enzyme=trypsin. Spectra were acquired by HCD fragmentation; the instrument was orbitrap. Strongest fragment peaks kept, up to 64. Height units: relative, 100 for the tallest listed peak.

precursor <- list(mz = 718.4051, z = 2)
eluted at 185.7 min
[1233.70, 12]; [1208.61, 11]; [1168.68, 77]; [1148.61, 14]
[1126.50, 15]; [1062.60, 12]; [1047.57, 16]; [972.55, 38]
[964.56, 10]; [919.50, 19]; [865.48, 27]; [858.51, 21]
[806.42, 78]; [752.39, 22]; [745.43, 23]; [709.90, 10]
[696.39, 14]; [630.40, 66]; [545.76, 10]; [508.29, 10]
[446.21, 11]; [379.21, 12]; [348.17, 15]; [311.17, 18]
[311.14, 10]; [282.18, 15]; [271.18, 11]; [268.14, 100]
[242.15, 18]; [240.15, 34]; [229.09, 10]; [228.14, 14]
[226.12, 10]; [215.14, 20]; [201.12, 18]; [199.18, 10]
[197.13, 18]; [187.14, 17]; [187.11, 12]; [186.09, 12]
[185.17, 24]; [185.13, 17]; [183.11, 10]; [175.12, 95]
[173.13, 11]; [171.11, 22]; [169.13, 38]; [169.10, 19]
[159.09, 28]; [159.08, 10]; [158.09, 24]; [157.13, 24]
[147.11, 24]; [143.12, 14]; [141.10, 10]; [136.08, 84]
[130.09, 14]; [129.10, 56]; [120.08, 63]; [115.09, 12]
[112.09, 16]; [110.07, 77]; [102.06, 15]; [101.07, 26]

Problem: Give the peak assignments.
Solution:
mz,ion
101.07,imm(Q)
112.09,imm(R-NH3)
158.09,y1-NH3
175.12,y1
240.15,a2
268.14,b2
271.18,y2-NH3
311.17,int. PVN
348.17,b3-NH3
630.40,y5
745.43,y6
806.42,b7
858.51,y7
919.50,b8
972.55,y8
1047.57,b9
1148.61,b10
1168.68,y10

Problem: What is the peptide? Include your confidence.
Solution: [Gln->pyro-Glu]-QRPVNLDLQTIR (0.99)

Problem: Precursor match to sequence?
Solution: Against the calculated m/z of 718.4044, the error is +0.9 ppm.

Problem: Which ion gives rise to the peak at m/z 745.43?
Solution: The peak at m/z 745.43 is y6: the last 6 residues (DLQTIR), charge 1+.